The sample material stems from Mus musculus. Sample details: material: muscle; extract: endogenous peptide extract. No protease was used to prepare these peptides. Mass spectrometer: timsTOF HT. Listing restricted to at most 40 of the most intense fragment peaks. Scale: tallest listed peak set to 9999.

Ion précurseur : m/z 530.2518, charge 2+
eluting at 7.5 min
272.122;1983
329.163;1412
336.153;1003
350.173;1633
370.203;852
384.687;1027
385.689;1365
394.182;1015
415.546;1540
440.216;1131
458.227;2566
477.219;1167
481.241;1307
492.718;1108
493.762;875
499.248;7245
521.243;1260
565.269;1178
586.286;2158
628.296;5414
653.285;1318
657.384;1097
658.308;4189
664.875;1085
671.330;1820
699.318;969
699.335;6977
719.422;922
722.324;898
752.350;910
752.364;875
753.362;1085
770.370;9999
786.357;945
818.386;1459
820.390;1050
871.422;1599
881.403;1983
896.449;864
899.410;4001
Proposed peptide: (+42.01)-AQKEEAAEAA (prob. 99%)
Modifications: acetylation on the N-terminus; Error: +1.0 ppm; Backbone bonds with an ion: 7 of 9; Protein: C->U-editing enzyme APOBEC-2 (Apobec2, Q9WV35); Precursor neutral mass: 1058.489 Da; Order not fixed by the main ion series: A1-Q2
Peak annotations: 272.122: y3-H2O, 350.173: b6 2+, 370.203: b3, 385.689: b7 2+, 458.227: KEEA internal, 477.219: b9-NH3 2+, 481.241: b4-H2O, 499.248: b4, 521.243: precursor-H2O 2+, 628.296: b5, 699.335: b6, 752.364: b7-H2O, 770.370: b7, 818.386: y8, 871.422: a8, 881.403: b8-H2O, 899.410: b8